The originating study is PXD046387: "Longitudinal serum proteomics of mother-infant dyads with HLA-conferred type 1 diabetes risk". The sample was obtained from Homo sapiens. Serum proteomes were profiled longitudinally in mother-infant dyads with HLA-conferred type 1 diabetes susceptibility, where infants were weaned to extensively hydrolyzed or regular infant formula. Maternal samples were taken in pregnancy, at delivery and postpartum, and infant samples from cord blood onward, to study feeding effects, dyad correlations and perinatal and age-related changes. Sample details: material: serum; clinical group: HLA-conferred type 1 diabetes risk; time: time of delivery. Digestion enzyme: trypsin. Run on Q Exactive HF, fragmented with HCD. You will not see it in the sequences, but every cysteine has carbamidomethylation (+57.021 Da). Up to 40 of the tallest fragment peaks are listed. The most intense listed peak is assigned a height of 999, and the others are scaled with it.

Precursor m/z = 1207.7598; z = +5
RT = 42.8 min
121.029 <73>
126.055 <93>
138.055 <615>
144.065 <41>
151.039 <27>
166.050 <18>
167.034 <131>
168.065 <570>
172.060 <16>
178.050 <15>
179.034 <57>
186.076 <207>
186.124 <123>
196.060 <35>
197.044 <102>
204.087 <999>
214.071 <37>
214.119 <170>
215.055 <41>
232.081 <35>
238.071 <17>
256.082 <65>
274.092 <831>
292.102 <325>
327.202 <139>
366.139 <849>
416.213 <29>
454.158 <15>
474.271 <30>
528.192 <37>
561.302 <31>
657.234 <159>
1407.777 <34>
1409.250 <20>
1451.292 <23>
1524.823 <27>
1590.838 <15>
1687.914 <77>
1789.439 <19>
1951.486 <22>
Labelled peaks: none
Best match: no reliable match